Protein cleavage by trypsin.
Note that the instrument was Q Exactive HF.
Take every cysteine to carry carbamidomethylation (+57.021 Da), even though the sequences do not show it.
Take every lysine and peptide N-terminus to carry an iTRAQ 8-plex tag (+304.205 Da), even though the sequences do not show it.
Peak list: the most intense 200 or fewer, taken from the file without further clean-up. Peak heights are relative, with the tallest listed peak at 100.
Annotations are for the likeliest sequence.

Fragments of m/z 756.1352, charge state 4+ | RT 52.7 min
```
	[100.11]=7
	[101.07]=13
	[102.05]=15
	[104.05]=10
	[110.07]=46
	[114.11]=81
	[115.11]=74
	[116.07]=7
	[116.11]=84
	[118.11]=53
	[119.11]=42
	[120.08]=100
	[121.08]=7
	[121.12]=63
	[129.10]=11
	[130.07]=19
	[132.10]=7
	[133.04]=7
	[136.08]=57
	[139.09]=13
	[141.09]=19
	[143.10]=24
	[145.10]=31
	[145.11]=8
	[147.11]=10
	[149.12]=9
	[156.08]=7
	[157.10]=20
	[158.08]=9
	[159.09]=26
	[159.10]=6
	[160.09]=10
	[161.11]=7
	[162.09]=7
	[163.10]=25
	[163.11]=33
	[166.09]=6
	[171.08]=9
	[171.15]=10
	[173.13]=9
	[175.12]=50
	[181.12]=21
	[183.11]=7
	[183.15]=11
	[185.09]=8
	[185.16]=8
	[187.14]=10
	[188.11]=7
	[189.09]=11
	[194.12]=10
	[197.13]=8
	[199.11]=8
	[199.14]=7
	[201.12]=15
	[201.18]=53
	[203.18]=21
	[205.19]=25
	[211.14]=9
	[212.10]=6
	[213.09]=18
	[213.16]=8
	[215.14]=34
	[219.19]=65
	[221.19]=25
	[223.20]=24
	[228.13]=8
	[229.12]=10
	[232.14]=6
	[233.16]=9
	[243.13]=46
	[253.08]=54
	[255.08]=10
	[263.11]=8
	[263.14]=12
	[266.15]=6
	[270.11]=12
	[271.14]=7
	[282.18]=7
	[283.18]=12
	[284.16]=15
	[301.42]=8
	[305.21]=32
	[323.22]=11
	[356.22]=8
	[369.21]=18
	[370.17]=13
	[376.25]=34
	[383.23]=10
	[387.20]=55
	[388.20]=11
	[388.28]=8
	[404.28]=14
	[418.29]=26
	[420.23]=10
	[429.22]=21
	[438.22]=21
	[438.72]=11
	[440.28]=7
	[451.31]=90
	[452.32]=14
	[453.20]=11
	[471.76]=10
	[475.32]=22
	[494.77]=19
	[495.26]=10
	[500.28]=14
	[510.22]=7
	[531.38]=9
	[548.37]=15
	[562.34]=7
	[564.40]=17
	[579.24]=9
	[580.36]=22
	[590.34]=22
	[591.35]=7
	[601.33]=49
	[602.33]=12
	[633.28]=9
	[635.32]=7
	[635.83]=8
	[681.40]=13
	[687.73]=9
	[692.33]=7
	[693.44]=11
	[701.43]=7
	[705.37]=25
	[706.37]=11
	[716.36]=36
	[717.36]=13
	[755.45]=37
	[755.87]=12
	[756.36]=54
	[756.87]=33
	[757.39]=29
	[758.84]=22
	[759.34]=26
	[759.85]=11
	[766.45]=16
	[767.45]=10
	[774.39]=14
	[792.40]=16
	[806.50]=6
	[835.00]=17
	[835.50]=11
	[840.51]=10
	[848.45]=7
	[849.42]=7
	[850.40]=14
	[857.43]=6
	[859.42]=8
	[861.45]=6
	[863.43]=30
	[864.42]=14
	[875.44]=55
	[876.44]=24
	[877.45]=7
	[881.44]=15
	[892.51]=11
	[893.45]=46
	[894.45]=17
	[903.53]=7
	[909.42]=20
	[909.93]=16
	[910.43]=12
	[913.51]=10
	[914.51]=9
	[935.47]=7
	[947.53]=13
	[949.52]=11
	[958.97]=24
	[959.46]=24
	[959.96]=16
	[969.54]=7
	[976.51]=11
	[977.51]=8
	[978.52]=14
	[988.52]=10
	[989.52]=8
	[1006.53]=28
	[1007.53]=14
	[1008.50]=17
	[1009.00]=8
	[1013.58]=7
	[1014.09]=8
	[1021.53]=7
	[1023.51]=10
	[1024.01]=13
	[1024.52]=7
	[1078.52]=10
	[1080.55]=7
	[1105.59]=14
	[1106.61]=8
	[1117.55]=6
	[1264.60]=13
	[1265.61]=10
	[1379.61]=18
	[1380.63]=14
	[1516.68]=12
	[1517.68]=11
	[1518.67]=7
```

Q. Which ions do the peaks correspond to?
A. 175.12 is y1 | 387.20 is y3 | 500.28 is y4 | 601.33 is y5 | 716.36 is y6 | 863.43 is y7 | 976.51 is y8 | 1264.60 is y10 | 1379.61 is y11 | 1516.68 is y12 | 758.84 is y12++ | 909.42 is y15++ | 958.97 is y16++ | 1008.50 is y17++ | 376.25 is b1 | 475.32 is b2 | 590.34 is b3 | 705.37 is b4 | 792.40 is b5 | 893.45 is b6 | 1006.53 is b7 | 1105.59 is b8 | 1023.51 is b16++ | 370.17 is y3-NH3 | 850.40 is y14-NH3++ | 774.39 is b5-H2O | 875.44 is b6-H2O | 988.52 is b7-H2O | 562.34 is a3 | 101.07 is immonium Q | 110.07 is immonium H | 133.04 is immonium C(cam) | 114.11 is reporter ion | 115.11 is reporter ion | 116.11 is reporter ion | 118.11 is reporter ion | 119.11 is reporter ion | 121.12 is reporter ion | 388.20 is y3 13C | 591.35 is b3 13C | 602.33 is y5 13C | 706.37 is b4 13C | 717.36 is y6 13C | 759.34 is y12++ 13C | 759.85 is y12++ 13C2 | 864.42 is y7 13C | 876.44 is b6-H2O 13C | 877.45 is b6-H2O 13C2 | 894.45 is b6 13C | 909.93 is y15++ 13C | 910.43 is y15++ 13C2 | 977.51 is y8 13C | 989.52 is b7-H2O 13C | 1007.53 is b7 13C | 1009.00 is y17++ 13C | 1024.01 is b16++ 13C | 1265.61 is y10 13C | 1517.68 is y12 13C | 1518.67 is y12 13C2

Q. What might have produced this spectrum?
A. AVDDSTLVVTTVHDCQLFDTLPDR (confidence 99%)

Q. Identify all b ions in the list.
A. b1, b2, b3, b4, b5, b6, b7, b8 and b16.